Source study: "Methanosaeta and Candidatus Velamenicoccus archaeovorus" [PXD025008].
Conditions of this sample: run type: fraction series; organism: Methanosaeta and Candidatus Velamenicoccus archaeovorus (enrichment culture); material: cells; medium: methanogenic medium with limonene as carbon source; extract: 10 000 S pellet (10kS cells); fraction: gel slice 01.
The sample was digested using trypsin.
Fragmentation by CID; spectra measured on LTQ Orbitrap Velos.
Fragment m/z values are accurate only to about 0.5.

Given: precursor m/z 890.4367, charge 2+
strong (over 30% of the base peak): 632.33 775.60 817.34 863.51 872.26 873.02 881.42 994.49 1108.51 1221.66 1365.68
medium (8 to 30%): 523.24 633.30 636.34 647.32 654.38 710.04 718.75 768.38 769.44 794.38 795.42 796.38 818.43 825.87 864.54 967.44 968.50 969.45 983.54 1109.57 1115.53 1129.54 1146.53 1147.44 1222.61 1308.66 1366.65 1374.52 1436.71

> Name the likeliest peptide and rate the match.
  ETLAGSLNISM(ox)EELEK | 99%

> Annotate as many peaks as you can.
647.32 is y5, 794.38 is y6, 994.49 is y8, 1108.51 is y9, 1221.66 is y10, 1308.66 is y11, 1365.68 is y12, 1436.71 is y13, 775.60 is y14^2, 825.87 is y15^2, 710.04 is y13-H2O^2, 654.38 is b7-H2O, 768.38 is b8-H2O, 769.44 is b8-NH3, 968.50 is b10-H2O, 1115.53 is b11-H2O, 969.45 is b10-H2O iso1, 1109.57 is y9 iso1, 1222.61 is y10 iso1, 1366.65 is y12 iso1